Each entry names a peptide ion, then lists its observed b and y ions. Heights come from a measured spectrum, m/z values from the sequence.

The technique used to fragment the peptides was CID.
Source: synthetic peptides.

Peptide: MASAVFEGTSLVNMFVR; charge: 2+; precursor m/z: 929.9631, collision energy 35
```text
274.187 (12) [y2]
290.117 (3) [b3]
361.154 (30) [b4]
421.256 (254) [y3]
460.222 (149) [b5]
533.789 (10) [y9^2+]
552.296 (204) [y4]
562.300 (12) [y10^2+]
607.291 (111) [b6]
626.821 (10) [y11^2+]
666.339 (999) [y5]
736.333 (216) [b7]
749.890 (14) [y13^2+]
765.408 (759) [y6]
785.408 (14) [y14^2+]
793.355 (69) [b8]
864.443 (15) [y16^2+]
878.492 (373) [y7]
894.403 (218) [b9]
965.524 (503) [y8]
981.435 (96) [b10]
1066.571 (250) [y9]
1094.519 (157) [b11]
1123.593 (808) [y10]
1193.587 (420) [b12]
1252.635 (345) [y11]
1307.630 (105) [b13]
1399.704 (548) [y12]
1438.671 (206) [b14]
1498.772 (75) [y13]
1569.809 (34) [y14]
1585.739 (77) [b15]
1684.807 (116) [b16]
```

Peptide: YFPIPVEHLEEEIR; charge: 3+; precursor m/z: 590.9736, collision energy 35
```text
175.119 (2) [y1]
209.126 (1) [y3^2+]
288.203 (54) [y2]
311.139 (999) [b2]
394.711 (8) [y6^2+]
408.192 (27) [b3]
463.241 (10) [y7^2+]
492.253 (9) [b8^2+]
521.276 (74) [b4]
527.762 (9) [y8^2+]
546.288 (16) [y4]
548.795 (11) [b9^2+]
577.296 (14) [y9^2+]
613.316 (8) [b10^2+]
618.329 (2) [b5]
625.822 (905) [y10^2+]
675.331 (16) [y5]
677.838 (2) [b11^2+]
682.364 (137) [y11^2+]
717.397 (2) [b6]
742.359 (35) [b12^2+]
788.415 (10) [y6]
798.901 (2) [b13^2+]
804.425 (38) [y13^2+]
846.440 (2) [b7]
925.474 (12) [y7]
983.499 (2) [b8]
1054.516 (5) [y8]
1153.585 (2) [y9]
1225.625 (1) [b10]
1250.638 (18) [y10]
1460.774 (1) [y12]
```

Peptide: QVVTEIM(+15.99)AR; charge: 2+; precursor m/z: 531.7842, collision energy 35
```text
175.119 (37) [y1]
228.134 (196) [b2]
246.156 (139) [y2]
318.163 (4) [y5^2+]
327.203 (174) [b3]
368.687 (279) [y6^2+]
393.191 (657) [y3]
418.221 (410) [y7^2+]
428.250 (43) [b4]
506.276 (825) [y4]
557.293 (58) [b5]
635.318 (550) [y5]
670.377 (28) [b6]
736.366 (999) [y6]
817.412 (19) [b7]
835.434 (690) [y7]
888.450 (27) [b8]
934.503 (17) [y8]
```

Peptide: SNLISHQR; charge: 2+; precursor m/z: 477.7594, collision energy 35
```text
175.119 (71) [y1]
202.082 (404) [b2]
264.138 (26) [y4^2+]
303.178 (170) [y2]
315.166 (507) [b3]
320.680 (37) [y5^2+]
326.674 (1) [b6^2+]
377.222 (329) [y6^2+]
428.250 (227) [b4]
434.243 (87) [y7^2+]
440.236 (403) [y3]
515.282 (25) [b5]
527.268 (999) [y4]
640.353 (623) [y5]
652.341 (81) [b6]
753.437 (151) [y6]
780.400 (51) [b7]
867.480 (7) [y7]
```

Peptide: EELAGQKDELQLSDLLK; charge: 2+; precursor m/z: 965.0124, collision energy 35
```text
260.197 (1) [y2]
372.177 (70) [b3]
373.281 (268) [y3]
436.211 (9) [b8^2+]
443.214 (44) [b4]
465.287 (19) [y8^2+]
488.308 (152) [y4]
500.235 (44) [b5]
557.275 (81) [b10^2+]
575.340 (361) [y5]
587.322 (5) [y10^2+]
621.304 (54) [b11^2+]
628.294 (97) [b6]
651.369 (104) [y11^2+]
677.846 (70) [b12^2+]
688.424 (399) [y6]
715.398 (38) [y12^2+]
721.362 (51) [b13^2+]
743.909 (269) [y13^2+]
756.389 (69) [b7]
779.428 (624) [y14^2+]
816.483 (225) [y7]
835.970 (779) [y15^2+]
871.416 (280) [b8]
891.960 (140) [b16^2+]
900.491 (136) [y16^2+]
929.567 (429) [y8]
1000.458 (198) [b9]
1058.609 (462) [y9]
1113.542 (218) [b10]
1173.636 (999) [y10]
1241.601 (182) [b11]
1301.731 (686) [y11]
1354.685 (152) [b12]
1429.790 (97) [y12]
1441.717 (69) [b13]
1486.811 (358) [y13]
1556.744 (295) [b14]
1557.848 (386) [y14]
1669.828 (120) [b15]
1670.932 (139) [y15]
1782.912 (100) [b16]
1799.975 (1) [y16]
```

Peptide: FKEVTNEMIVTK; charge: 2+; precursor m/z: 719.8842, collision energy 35
```text
248.160 (74) [y2]
276.171 (198) [b2]
347.229 (115) [y3]
360.190 (2) [b6^2+]
405.213 (184) [b3]
460.313 (67) [y4]
468.247 (10) [y8^2+]
490.231 (7) [b8^2+]
504.282 (157) [b4]
546.773 (7) [b9^2+]
582.302 (11) [y10^2+]
591.353 (114) [y5]
596.308 (9) [b10^2+]
605.329 (75) [b5]
646.350 (228) [y11^2+]
646.831 (228) [b11^2+]
834.439 (204) [y7]
848.415 (45) [b7]
935.487 (625) [y8]
979.455 (51) [b8]
1034.555 (504) [y9]
1092.539 (158) [b9]
1163.598 (999) [y10]
1191.608 (213) [b10]
1291.693 (6) [y11]
1292.656 (64) [b11]
```

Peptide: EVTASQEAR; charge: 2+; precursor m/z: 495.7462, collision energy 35
```text
175.119 (95) [y1]
229.118 (126) [b2]
246.156 (140) [y2]
252.132 (18) [y4^2+]
295.648 (15) [y5^2+]
330.166 (60) [b3]
331.167 (56) [y6^2+]
375.199 (227) [y3]
381.691 (999) [y7^2+]
401.203 (127) [b4]
431.225 (56) [y8^2+]
503.257 (183) [y4]
590.289 (680) [y5]
616.294 (59) [b6]
661.326 (278) [y6]
745.336 (59) [b7]
762.374 (307) [y7]
816.373 (65) [b8]
861.442 (26) [y8]
```